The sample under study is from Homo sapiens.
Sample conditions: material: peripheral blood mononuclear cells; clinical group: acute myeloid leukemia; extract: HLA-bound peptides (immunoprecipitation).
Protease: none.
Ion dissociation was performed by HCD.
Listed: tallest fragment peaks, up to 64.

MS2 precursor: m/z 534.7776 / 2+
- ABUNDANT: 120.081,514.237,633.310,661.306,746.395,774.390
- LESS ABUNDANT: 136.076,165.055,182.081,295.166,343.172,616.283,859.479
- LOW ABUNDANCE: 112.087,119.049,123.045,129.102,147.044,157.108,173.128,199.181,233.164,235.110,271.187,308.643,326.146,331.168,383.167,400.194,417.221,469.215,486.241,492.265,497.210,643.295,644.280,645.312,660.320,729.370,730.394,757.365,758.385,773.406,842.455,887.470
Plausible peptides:
1. RADGNFLLY, probability 99%
Modified residues: none
Mass error: +0.6 ppm
Share of listed intensity explained: 89%
Backbone bonds with an ion: 6 of 8
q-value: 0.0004
Protein's organism: Homo sapiens
Neutral mass: 1067.541 Da
Peak assignments: 182.081 y1, 295.166 y2, 343.172 b3, 400.194 b4, 514.237 b5, 661.306 b6, 774.390 b7, 887.470 b8, 326.146 b3-NH3, 383.167 b4-NH3, 497.210 b5-NH3, 643.295 b6-H2O, 644.280 b6-NH3, 757.365 b7-NH3, 486.241 a5, 633.310 a6, 746.395 a7, 859.479 a8, 112.087 imm(R-NH3), 120.081 imm(F), 136.076 imm(Y)